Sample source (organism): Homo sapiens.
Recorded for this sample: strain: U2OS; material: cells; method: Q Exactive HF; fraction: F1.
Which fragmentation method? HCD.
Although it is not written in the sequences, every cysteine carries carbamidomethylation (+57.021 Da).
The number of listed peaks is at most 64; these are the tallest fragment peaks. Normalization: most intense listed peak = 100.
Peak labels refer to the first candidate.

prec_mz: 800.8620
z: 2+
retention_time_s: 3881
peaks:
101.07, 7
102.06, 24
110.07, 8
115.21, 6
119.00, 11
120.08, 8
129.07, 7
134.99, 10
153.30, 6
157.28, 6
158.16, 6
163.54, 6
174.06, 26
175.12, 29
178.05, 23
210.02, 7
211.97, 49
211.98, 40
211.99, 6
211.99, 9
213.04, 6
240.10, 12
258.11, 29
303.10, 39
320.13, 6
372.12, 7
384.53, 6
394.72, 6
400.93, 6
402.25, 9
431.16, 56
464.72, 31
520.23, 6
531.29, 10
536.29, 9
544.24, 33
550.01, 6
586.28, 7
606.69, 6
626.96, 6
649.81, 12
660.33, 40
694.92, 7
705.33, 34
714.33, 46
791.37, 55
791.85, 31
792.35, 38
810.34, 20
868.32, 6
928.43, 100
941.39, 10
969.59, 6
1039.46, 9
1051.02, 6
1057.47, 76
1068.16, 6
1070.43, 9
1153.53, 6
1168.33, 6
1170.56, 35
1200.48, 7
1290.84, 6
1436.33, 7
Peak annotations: 175.12: y1 +R; 402.25: y3 +NL; 531.29: y4 +E; 660.33: y5 +E; 791.37: y6 +M; 928.43: y7 +H; 464.72: y7^2; 1057.47: y8 +E; 1170.56: y9 +L; 649.81: y10^2 +Q; 714.33: y11^2 +E; 174.06: b1 +[+42.0106]-M; 303.10: b2 +E; 431.16: b3 +Q; 544.24: b4 +L; 810.34: b6 +EH; 941.39: b7 +M; 1070.43: b8 +E; 1039.46: y8-H2O; 520.23: y8-H2O^2; 1153.53: y9-NH3; 705.33: y11-H2O^2; 791.85: p-H2O^2; 792.35: p-NH3^2; 240.10: internal EQ-H2O; 258.11: internal EQ; 101.07: Imm-Q; 102.06: Imm-E; 110.07: Imm-H
ID: [+42.0106]-MEQLEHMEENLR (99%)
Mods: acetylation on the N-terminus; Calculated mass: 1599.7021 Da; Precursor error: +4.6 ppm; Backbone bonds with an ion: 10 of 11; Source protein: DNA replication complex GINS protein SLD5 (GINS4, Q9BRT9); Species: Homo sapiens; Observed mass: 1599.709 Da